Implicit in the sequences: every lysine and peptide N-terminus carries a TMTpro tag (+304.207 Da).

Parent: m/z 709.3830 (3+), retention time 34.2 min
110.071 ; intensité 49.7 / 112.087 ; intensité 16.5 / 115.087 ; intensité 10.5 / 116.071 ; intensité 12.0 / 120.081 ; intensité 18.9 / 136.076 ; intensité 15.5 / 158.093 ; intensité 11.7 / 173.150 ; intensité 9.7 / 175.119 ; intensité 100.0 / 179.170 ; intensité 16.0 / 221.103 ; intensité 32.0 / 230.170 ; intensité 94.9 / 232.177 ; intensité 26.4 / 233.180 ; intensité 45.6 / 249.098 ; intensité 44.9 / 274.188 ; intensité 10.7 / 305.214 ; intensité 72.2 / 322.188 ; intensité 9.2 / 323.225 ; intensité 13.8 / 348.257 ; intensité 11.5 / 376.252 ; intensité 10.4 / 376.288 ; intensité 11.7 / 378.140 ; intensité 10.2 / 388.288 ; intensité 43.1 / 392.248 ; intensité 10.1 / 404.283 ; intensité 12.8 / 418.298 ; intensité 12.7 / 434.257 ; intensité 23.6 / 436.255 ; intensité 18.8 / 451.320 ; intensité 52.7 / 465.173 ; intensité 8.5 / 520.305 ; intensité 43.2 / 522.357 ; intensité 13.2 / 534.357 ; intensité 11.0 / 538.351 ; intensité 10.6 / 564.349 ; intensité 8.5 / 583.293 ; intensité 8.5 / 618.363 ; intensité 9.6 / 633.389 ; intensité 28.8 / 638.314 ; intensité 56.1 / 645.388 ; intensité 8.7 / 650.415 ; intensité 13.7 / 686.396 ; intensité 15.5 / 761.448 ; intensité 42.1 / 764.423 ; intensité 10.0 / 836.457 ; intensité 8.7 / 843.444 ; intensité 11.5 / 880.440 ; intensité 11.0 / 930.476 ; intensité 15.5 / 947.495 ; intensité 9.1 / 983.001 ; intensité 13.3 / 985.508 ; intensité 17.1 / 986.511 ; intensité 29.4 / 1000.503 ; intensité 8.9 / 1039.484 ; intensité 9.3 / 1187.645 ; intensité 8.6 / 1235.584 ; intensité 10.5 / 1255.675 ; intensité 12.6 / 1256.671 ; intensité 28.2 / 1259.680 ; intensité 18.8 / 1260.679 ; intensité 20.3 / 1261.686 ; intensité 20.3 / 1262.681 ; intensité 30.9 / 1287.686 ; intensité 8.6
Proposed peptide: AGSLQLSSMSAGNSSLRR, fairly confident, 90%
Precursor mass error: +1.8 ppm | Explained intensity: 28% | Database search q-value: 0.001 | Protein's organism: Homo sapiens | Order not fixed by the main ion series: G2-S3, L6-S7, S8-M9, S10-N13, S14-R17
Peak annotations: imm(R-NH3) at 112.087; y1-NH3 at 158.093; y1 at 175.119; tag ion at 305.214; a1 at 348.257; b1 at 376.252; b3 at 520.305; y11²⁺ at 583.293; y5 at 618.363; b4 at 633.389; b5 at 761.448; y8-NH3 at 843.444; y9-NH3 at 930.476; y9 at 947.495; y12-NH3 at 1235.584

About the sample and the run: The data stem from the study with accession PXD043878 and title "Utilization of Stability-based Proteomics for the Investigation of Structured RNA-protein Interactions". organism=Homo sapiens. Sample details: strain: LNCaP; material: nuclear lysate. The peptides come from proteins digested with trypsin. Acquired on Orbitrap Exploris 480 with HCD.